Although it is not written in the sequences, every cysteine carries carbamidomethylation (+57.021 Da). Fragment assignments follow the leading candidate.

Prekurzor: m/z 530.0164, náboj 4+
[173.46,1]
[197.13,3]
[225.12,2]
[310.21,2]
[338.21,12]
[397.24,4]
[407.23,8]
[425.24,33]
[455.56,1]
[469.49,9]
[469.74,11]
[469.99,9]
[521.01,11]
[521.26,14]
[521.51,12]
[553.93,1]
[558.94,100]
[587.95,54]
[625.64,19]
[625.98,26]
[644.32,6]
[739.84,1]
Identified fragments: y12^2 (739.84); y14^3 +PV (558.94); y15^3 +S (587.95); y16^3 +L (625.64); y16^4 (469.49); b2-H2O (225.12); b3-H2O (338.21); b4-H2O (425.24); int PV (197.13); int LSPV (397.24); y16^4 iso1 (469.74); y16^4 iso2 (469.99); y16^3 iso1 (625.98)
ID: EILSPVDIIDRNN(+0.98)HHNMV
Certainty: very low, 20%
Lower-ranked matches: EILSPVDIIDRN(+0.98)NHHNMV (very low, 20%); EILSPVDIIDRNNHHN(+0.98)MV (very low, 20%)
Measured neutral mass: 2116.036 Da

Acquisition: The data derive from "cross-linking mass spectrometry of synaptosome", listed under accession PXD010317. The sample analysed here came from Mus musculus. Recorded for this sample: run type: fraction series; strain: C57BL/6; material: hippocampus; extract: synaptosome fraction; treatment: DSSO cross-linking; fraction: SCX fraction 18. The proteins were cleaved with trypsin. Instrument: LTQ Orbitrap Elite (fragmentation by CID).